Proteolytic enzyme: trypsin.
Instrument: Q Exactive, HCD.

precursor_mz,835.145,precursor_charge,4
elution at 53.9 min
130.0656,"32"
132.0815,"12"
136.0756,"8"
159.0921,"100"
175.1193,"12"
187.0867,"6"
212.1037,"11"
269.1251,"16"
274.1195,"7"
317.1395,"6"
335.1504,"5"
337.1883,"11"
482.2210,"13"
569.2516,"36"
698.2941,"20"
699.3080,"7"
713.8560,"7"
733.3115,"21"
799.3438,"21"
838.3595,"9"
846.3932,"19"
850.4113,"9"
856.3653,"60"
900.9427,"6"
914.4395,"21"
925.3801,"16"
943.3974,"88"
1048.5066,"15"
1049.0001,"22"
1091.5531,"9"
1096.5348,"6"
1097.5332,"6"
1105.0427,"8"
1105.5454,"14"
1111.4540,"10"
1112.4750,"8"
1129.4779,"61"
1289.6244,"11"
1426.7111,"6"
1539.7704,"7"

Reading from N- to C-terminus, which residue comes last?
R (arginine).

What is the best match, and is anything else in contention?
1. C[Carbamidomethyl]RPGFDLVGSSIHLC[Carbamidomethyl]QPNGLWSGTESFC[Carbamidomethyl]R (prob. 99%)

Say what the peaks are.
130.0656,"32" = unknown
132.0815,"12" = unknown
136.0756,"8" = unknown
159.0921,"100" = immonium W
175.1193,"12" = y1
187.0867,"6" = unknown
212.1037,"11" = int PN
269.1251,"16" = int PNG
274.1195,"7" = int WS
317.1395,"6" = b2
335.1504,"5" = y2
337.1883,"11" = unknown
482.2210,"13" = y3
569.2516,"36" = y4
698.2941,"20" = y5
699.3080,"7" = unknown
713.8560,"7" = b13 2+
733.3115,"21" = b6
799.3438,"21" = y6
838.3595,"9" = y7-H2O
846.3932,"19" = b7
850.4113,"9" = b15 2+
856.3653,"60" = y7
900.9427,"6" = unknown
914.4395,"21" = b16 2+
925.3801,"16" = y8-H2O
943.3974,"88" = y8
1048.5066,"15" = b19 2+
1049.0001,"22" = b19 2+ isotope
1091.5531,"9" = unknown
1096.5348,"6" = b20-NH3 2+
1097.5332,"6" = unknown
1105.0427,"8" = b20 2+
1105.5454,"14" = b20 2+ isotope
1111.4540,"10" = y9-H2O
1112.4750,"8" = unknown
1129.4779,"61" = y9
1289.6244,"11" = b12
1426.7111,"6" = b13
1539.7704,"7" = b14

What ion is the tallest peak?
m/z 159.0921 is identified as immonium W, representing the immonium ion of tryptophan.

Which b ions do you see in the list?
b2, b6, b7, b12, b13, b14, b15, b16, b19 and b20.

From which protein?
Sushi, von Willebrand factor type A, EGF and pentraxin domain-containing protein 1 (Svep1, A2AVA0), residues 407 to 435.

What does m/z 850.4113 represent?
The m/z 850.4113 peak is b15 2+, meaning the first 15 residues (CRPGFDLVGSSIHLC), charge 2+.